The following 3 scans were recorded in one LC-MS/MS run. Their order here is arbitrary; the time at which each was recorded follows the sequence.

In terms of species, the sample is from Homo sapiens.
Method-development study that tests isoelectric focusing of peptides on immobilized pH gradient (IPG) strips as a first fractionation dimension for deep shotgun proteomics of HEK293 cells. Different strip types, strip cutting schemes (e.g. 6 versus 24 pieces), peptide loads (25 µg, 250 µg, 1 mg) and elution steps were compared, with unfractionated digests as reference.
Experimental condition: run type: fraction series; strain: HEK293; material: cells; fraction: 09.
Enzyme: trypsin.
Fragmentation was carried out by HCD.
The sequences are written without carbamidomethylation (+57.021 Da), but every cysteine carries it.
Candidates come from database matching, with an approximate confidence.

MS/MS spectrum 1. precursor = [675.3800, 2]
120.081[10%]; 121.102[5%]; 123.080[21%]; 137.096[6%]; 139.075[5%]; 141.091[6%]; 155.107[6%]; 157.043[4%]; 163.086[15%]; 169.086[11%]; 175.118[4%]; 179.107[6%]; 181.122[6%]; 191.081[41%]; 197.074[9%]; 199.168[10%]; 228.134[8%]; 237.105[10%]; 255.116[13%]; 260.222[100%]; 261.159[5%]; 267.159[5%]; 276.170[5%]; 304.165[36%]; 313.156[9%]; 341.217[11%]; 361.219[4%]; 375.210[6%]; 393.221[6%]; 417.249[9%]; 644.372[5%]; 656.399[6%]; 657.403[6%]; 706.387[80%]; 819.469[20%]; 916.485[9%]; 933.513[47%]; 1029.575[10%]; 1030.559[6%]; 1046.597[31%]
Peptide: (carb)-FILNLPTFSVR (prob. 0.99)
Peak assignments: 120.081 Imm-F; 163.086 a1; 175.118 y1; 191.081 b1; 228.134 int LN; 276.170 a2; 304.165 b2; 341.217 int ILN; 361.219 y3; 417.249 b3; 644.372 b5; 706.387 y6; 819.469 y7; 916.485 y8-NH3; 933.513 y8; 1029.575 y9-NH3; 1046.597 y9
Elution time: 36.1 minutes

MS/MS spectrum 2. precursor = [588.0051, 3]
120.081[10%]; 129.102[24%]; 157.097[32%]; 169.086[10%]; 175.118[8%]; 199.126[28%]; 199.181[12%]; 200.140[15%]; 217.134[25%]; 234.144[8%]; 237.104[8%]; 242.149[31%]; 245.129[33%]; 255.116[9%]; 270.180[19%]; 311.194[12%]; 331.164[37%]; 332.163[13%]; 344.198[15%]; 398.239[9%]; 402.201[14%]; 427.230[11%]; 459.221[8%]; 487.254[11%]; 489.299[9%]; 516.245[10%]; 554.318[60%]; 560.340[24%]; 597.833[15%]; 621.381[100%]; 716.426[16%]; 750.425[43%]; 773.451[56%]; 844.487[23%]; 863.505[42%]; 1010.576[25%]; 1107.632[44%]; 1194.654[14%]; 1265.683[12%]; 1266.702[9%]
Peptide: (carb)-LLQVASPFLEPHLVR (prob. 0.99)
Peak assignments: 120.081 Imm-F; 129.102 a1; 157.097 b1; 175.118 y1; 217.134 int PF-CO; 242.149 int LQ; 245.129 int PF; 270.180 b2; 311.194 y5++; 398.239 b3; 487.254 int PFLE; 554.318 y9++; 597.833 y10++; 621.381 y5; 750.425 y6; 863.505 y7; 1010.576 y8; 1107.632 y9; 1194.654 y10
Elution time: 33.8 minutes

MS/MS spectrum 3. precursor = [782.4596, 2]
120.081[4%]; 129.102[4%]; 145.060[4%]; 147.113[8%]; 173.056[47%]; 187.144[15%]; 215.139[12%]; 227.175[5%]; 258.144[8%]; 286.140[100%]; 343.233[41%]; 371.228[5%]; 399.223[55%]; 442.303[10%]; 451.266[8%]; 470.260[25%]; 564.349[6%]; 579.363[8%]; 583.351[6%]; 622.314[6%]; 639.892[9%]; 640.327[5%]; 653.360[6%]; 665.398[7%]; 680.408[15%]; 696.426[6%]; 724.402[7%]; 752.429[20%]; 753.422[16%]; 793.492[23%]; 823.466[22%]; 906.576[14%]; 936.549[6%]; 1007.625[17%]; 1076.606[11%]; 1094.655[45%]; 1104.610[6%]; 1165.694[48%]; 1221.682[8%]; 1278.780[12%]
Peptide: (carb)-ELLASTILTHVPVK (prob. 0.99)
Peak assignments: 129.102 y1-H2O; 145.060 a1; 147.113 y1; 173.056 b1; 187.144 int TI-CO; 215.139 int TI; 227.175 int LL; 258.144 a2; 286.140 b2; 343.233 y3; 371.228 a3; 399.223 b3; 442.303 y4; 451.266 int LTHV; 470.260 b4; 579.363 y5; 583.351 y11++; 639.892 y12++; 640.327 b6-H2O; 680.408 y6; 793.492 y7; 906.576 y8; 1007.625 y9; 1094.655 y10; 1104.610 b10-H2O; 1165.694 y11; 1221.682 b11; 1278.780 y12
Elution time: 32.1 minutes